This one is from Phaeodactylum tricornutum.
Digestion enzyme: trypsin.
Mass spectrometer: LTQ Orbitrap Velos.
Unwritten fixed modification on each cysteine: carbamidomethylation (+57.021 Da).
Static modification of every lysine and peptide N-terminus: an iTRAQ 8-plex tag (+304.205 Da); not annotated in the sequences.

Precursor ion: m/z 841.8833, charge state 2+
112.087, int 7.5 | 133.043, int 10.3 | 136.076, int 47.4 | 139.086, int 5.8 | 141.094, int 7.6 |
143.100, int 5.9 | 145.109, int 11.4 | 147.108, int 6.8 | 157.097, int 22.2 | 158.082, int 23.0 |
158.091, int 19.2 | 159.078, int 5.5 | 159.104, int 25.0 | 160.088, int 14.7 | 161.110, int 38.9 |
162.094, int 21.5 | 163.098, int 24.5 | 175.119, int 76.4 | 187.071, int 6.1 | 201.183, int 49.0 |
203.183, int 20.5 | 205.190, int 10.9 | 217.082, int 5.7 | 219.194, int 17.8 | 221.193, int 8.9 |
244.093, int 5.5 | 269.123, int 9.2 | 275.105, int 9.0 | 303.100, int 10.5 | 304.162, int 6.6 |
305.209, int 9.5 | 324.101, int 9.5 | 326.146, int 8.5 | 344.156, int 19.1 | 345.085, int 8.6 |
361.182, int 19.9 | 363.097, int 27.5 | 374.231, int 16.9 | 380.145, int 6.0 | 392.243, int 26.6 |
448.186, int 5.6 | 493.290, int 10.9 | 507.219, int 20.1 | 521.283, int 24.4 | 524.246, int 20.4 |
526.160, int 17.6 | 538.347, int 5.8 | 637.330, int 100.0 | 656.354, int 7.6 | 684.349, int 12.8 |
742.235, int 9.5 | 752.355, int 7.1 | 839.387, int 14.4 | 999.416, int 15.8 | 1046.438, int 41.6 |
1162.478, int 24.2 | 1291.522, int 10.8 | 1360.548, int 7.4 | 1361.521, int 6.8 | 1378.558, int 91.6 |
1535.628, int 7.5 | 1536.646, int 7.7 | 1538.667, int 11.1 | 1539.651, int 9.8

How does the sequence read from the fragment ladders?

The precursor sits at m/z 841.8833 with charge 2+, so the neutral mass is 1681.752 Da.

y series, reading in from the C-terminus, initial value water plus a proton (19.018):
y1 175.119: +156.101 = R
y2 304.162: +129.043 = E
y3 361.182: +57.020 = G
y4 524.246: +163.064 = Y
y5 637.330: +113.084 = L/I
y6 752.355: +115.025 = D
y7 839.387: +87.032 = S
y8 999.416: +160.029 = C(+57.02)
y9 1162.478: +163.062 = Y
y10 1291.522: +129.044 = E
Last y ion to MH+: 391.24 = S with the terminal +304.21

b ions, from the N-terminus, starting at a proton (1.007):
b1 392.243: +391.236 = S with the terminal +304.21
b2 521.283: +129.040 = E
b3 684.349: +163.066 = Y
b ion 1046.438: +362.089 = an open gap

matched_peptide = SEYCSDIYGER; calculated_mass = 1681.756 Da. Caveat: nothing in these steps tells L from I.

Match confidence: 99%
Peak annotations: 175.119 -> y1 | 304.162 -> y2 | 361.182 -> y3 | 524.246 -> y4 | 637.330 -> y5 | 752.355 -> y6 | 839.387 -> y7 | 999.416 -> y8 | 1162.478 -> y9 | 1291.522 -> y10 | 392.243 -> b1 | 521.283 -> b2 | 684.349 -> b3 | 1046.438 -> b6 | 158.091 -> y1-17 | 344.156 -> y3-17 | 507.219 -> y4-17 | 493.290 -> a2 | 656.354 -> a3 | 187.071 -> int(GE) | 324.101 -> int(YC) | 345.085 -> int(CSD-18) | 363.097 -> int(CSD) | 526.160 -> int(YCSD) | 112.087 -> immonium R-17 | 133.043 -> immonium C(cam) | 136.076 -> immonium Y | 305.209 -> tag ion